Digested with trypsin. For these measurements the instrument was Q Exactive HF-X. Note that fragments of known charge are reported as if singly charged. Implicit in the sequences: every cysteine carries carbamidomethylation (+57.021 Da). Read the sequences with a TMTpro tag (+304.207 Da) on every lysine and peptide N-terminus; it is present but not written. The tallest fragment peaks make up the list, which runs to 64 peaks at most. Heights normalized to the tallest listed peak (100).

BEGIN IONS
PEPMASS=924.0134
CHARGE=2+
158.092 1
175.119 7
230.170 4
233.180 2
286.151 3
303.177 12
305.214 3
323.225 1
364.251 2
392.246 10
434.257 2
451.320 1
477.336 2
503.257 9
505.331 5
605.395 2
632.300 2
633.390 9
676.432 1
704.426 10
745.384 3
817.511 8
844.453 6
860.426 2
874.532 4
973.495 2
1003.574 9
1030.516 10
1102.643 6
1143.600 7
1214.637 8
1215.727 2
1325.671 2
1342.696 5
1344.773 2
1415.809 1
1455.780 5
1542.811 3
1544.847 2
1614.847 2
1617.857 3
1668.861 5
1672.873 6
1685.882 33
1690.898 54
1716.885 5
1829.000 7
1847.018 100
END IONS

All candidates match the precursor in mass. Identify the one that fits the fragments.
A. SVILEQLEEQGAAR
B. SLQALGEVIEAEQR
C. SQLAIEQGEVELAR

B. Matched b and y ions per candidate: 3 for A, 24 for B and 9 for C.

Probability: 0.99
Peaks accounted for:
y1 175.119
y2 303.177
y4 503.257
y5 632.300
y6 745.384
y7 844.453
y8 973.495
y9 1030.516
y10 1143.600
y11 1214.637
y12 1342.696
y13 1455.780
b1 392.246
b2 505.331
b3 633.390
b4 704.426
b5 817.511
b6 874.532
b7 1003.574
b8 1102.643
b9 1215.727
b10 1344.773
b11 1415.809
b12 1544.847
y1-NH3 158.092
y2-NH3 286.151
y12-NH3 1325.671
a1 364.251
a2 477.336
a3 605.395
a4 676.432
parent 1847.018
tag ion 305.214